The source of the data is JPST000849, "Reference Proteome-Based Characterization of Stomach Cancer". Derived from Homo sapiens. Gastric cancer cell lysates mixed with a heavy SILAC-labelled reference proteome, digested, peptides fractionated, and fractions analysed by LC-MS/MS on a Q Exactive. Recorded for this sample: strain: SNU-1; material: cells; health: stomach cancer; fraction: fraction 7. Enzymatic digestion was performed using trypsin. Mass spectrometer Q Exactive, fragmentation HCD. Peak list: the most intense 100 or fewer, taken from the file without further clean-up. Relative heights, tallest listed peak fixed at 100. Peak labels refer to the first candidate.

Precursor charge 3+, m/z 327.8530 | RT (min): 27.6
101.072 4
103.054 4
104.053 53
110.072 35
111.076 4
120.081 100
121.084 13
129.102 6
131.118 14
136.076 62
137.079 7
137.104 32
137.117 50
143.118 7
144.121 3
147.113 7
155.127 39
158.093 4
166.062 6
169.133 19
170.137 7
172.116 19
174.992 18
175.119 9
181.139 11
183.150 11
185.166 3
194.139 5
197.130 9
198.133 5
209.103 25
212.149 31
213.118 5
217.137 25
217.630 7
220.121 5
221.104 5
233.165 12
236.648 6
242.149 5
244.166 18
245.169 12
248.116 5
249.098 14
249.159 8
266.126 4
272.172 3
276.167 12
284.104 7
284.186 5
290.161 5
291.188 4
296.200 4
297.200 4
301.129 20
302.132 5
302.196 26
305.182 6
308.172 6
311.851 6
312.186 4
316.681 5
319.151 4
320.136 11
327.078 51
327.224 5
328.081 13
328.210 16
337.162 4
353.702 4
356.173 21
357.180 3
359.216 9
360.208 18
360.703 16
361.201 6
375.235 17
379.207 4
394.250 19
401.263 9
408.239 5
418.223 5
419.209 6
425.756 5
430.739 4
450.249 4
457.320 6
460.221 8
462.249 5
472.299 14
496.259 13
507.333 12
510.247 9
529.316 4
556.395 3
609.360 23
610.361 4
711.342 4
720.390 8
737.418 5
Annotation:
155.127,y_1 +K(+8.01)
302.196,y_2 +F
401.263,y_3 +V
472.299,y_4 +A
609.360,y_5 +H
305.182,y_5^2
737.418,y_6 +Q
425.756,y_7^2 +I
510.247,b_4
137.117,y_1-18
284.186,y_2-18
720.390,y_6-17
360.703,y_6-17^2
217.137,a_2
308.172,int. HAV
337.162,int. QHA
379.207,int. IQH
450.249,int. IQHA
101.072,Q immonium
104.053,M immonium
110.072,H immonium
120.081,F immonium
111.076,H immonium iso1
121.084,F immonium iso1
361.201,y_6-17^2 iso1
610.361,y_5 iso1
Rank 1: MIQHAVFK(+8.01) [99%]
Molecular formula: C39[13C]6H72N10[15N]2O10S
Share of listed intensity explained: 38%
Cleavages seen: 7 of 7
Protein's organism: Homo sapiens
Measured neutral mass: 980.537 Da